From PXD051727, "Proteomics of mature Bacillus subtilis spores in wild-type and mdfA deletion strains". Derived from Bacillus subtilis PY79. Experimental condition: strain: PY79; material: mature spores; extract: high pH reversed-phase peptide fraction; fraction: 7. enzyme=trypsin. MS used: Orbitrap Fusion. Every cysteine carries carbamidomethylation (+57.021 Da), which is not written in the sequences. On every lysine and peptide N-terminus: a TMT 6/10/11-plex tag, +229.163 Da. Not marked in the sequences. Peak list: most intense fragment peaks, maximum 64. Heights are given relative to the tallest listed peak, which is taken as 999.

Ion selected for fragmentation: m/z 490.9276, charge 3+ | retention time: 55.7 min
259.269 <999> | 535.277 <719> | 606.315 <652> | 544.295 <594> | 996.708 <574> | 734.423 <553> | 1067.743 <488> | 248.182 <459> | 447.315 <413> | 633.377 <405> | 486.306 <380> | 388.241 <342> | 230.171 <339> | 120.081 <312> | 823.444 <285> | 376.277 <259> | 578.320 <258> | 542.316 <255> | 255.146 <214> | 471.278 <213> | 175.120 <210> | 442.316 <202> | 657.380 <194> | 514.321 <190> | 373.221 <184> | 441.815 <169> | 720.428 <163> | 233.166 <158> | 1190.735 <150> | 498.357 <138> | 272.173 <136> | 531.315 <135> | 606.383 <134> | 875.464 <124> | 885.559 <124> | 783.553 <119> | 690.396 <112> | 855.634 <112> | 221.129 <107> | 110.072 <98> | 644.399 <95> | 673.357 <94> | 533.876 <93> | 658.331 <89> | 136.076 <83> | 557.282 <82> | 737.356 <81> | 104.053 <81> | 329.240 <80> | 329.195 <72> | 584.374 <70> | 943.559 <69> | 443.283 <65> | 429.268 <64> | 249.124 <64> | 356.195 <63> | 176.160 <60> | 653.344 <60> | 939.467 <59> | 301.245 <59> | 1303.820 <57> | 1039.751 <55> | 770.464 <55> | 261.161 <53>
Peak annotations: 175.120 y1, 272.173 y2, 373.221 y3, 486.306 y4, 633.377 y5, 734.423 y6, 388.241 b2, 535.277 b3, 606.315 b4, 737.356 b5, 255.146 y2-NH3, 356.195 y3-NH3, 471.278 b3-CH4SO, 542.316 b4-CH4SO, 673.357 b5-CH4SO, 578.320 a4, 104.053 M immonium, 120.081 F immonium, 230.171 intact tag
ID: TGM(+15.99)AMTFITPR, secure, 99%
Chemical formula: C61[13C]4H108N15[15N]O18S2
Theoretical neutral mass: 1469.7573 Da
Protein match: DEAD-box ATP-dependent RNA helicase CshA (cshA, P96614)
Organism: Bacillus subtilis